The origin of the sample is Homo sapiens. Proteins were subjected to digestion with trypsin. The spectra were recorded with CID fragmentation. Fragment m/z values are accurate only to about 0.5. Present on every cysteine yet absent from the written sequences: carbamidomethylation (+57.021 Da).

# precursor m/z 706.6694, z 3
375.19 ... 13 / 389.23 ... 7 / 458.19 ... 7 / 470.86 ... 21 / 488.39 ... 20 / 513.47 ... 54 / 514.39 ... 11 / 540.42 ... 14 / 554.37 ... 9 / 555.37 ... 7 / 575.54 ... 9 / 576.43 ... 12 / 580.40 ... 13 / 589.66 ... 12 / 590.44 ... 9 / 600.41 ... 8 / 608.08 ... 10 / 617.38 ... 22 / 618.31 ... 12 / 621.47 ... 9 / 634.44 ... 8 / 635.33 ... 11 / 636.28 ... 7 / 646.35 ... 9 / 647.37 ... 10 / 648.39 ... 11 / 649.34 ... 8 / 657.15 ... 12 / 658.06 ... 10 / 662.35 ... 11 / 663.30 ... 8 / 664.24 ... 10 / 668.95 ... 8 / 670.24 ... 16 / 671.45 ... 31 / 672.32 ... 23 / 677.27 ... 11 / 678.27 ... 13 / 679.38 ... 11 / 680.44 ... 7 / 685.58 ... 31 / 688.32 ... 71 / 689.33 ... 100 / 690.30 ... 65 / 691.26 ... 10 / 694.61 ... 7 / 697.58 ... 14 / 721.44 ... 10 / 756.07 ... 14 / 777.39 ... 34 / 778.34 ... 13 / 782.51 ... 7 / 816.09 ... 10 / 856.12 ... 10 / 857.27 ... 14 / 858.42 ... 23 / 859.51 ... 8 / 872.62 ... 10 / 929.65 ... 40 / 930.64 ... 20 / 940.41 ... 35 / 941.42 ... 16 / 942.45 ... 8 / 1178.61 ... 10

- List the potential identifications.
  LM[Oxidation]M[Oxidation]SLLKDDVYCELAER
Confidence in the match: confident, 99%
Lower-ranked matches: none in contention

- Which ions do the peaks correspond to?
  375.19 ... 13 [y3] / 389.23 ... 7 [y6++] / 458.19 ... 7 [?] / 470.86 ... 21 [y7++] / 488.39 ... 20 [y4] / 513.47 ... 54 [?] / 514.39 ... 11 [?] / 540.42 ... 14 [b9++] / 554.37 ... 9 [?] / 555.37 ... 7 [?] / 575.54 ... 9 [?] / 576.43 ... 12 [?] / 580.40 ... 13 [?] / 589.66 ... 12 [?] / 590.44 ... 9 [?] / 600.41 ... 8 [?] / 608.08 ... 10 [?] / 617.38 ... 22 [y5] / 618.31 ... 12 [?] / 621.47 ... 9 [?] / 634.44 ... 8 [?] / 635.33 ... 11 [y10++] / 636.28 ... 7 [?] / 646.35 ... 9 [?] / 647.37 ... 10 [?] / 648.39 ... 11 [?] / 649.34 ... 8 [?] / 657.15 ... 12 [?] / 658.06 ... 10 [?] / 662.35 ... 11 [b11-H2O++] / 663.30 ... 8 [?] / 664.24 ... 10 [?] / 668.95 ... 8 [?] / 670.24 ... 16 [?] / 671.45 ... 31 [b11++] / 672.32 ... 23 [?] / 677.27 ... 11 [?] / 678.27 ... 13 [?] / 679.38 ... 11 [?] / 680.44 ... 7 [?] / 685.58 ... 31 [?] / 688.32 ... 71 [?] / 689.33 ... 100 [?] / 690.30 ... 65 [?] / 691.26 ... 10 [?] / 694.61 ... 7 [?] / 697.58 ... 14 [?] / 721.44 ... 10 [b6] / 756.07 ... 14 [y12++] / 777.39 ... 34 [y6] / 778.34 ... 13 [y6 isotope] / 782.51 ... 7 [?] / 816.09 ... 10 [b13++] / 856.12 ... 10 [y14++] / 857.27 ... 14 [?] / 858.42 ... 23 [?] / 859.51 ... 8 [?] / 872.62 ... 10 [b14++] / 929.65 ... 40 [y15++] / 930.64 ... 20 [?] / 940.41 ... 35 [y7] / 941.42 ... 16 [y7 isotope] / 942.45 ... 8 [?] / 1178.61 ... 10 [b10]

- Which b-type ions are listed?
  b6, b9, b10, b11, b13 and b14.

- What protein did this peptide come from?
  Coiled-coil domain-containing protein 80 (CCDC80, Q76M96), residues 166 to 182.

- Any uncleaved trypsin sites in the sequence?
  1 missed, following K7.